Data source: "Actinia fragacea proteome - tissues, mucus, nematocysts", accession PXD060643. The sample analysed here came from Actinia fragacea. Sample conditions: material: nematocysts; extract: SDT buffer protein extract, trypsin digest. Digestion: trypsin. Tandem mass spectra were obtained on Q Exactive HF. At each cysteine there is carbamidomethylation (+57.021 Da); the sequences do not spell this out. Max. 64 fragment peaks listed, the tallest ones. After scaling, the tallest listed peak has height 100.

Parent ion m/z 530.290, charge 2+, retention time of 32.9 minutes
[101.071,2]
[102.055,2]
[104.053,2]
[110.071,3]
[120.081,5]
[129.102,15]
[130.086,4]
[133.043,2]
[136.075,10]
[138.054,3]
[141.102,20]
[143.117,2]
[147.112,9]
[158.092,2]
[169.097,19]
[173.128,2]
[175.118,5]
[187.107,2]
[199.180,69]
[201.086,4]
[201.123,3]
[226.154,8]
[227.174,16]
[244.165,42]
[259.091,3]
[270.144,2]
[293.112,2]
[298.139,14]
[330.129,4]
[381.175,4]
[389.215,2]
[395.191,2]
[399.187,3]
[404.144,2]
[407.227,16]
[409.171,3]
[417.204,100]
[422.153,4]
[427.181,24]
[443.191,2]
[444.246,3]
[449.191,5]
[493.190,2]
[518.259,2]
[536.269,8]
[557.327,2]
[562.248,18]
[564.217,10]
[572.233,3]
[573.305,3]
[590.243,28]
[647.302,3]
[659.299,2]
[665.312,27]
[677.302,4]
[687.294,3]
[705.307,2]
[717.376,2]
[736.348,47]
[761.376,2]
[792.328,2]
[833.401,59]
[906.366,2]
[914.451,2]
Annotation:
mz,ion
147.112,y1
244.165,y2
407.227,y3
536.269,y4
665.312,y5
736.348,y6
833.401,y7
417.204,y7 2+
227.174,b2
129.102,y1-H2O
130.086,y1-NH3
226.154,y2-H2O
389.215,y3-H2O
518.259,y4-H2O
647.302,y5-H2O
199.180,a2
141.102,internal-PA-CO
169.097,internal-PA
201.086,internal-AE
259.091,internal-EE
293.112,internal-EY
298.139,internal-PAE
330.129,internal-AEE
404.144,internal-EEY-H2O
422.153,internal-EEY
427.181,internal-PAEE
493.190,internal-AEEY
590.243,internal-PAEEY
687.294,internal-PAEEYP
102.055,imm(E)
136.075,imm(Y)
Proposed peptide: LLPAEEYPK
Estimated confidence: confident
Modified residues: none
Formula: C50H78N10O15
Theoretical neutral mass: 1058.5648 Da
Source protein: Sodium/potassium-transporting ATPase subunit alpha (LOC116297980, A0A6P8IAD9)
Residues: 613-621
Residues the ladder does not order: none
Looks chimeric with: KISDLQNDLDNCR (3+), giving y1 175.118, b4 444.246, y3 449.191, b5 557.327, y4 564.217, y5 677.302, y6 792.328, y7 906.366, b8 914.451